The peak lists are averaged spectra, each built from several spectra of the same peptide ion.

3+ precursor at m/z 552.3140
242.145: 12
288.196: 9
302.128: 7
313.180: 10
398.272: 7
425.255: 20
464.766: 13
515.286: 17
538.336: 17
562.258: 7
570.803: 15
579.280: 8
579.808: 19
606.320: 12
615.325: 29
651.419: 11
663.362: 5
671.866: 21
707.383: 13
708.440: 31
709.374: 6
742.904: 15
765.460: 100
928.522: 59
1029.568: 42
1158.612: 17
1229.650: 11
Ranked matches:
1) GLAALAETYGGLLHLR [secure, 99%]
Modifications: none; Intensity explained: 95%; Order taken from the database: G1-L2, L15-R16
Assigned peaks:
b3: 242.15
y2: 288.20
internal AET: 302.13
b4: 313.18
y3: 425.26
y8++: 464.77
y9++: 515.29
y4: 538.34
y10-H2O++: 570.80
y10++: 579.81
y11-H2O++: 606.32
y11++: 615.33
y5: 651.42
y12++: 671.87
y13++: 707.38
y6: 708.44
b8-H2O: 709.37
y14++: 742.90
y7: 765.46
y8: 928.52
y9: 1029.57
y10: 1158.61
y11: 1229.65

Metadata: The sample comes from Zea mays. Fragmentation mode: CID.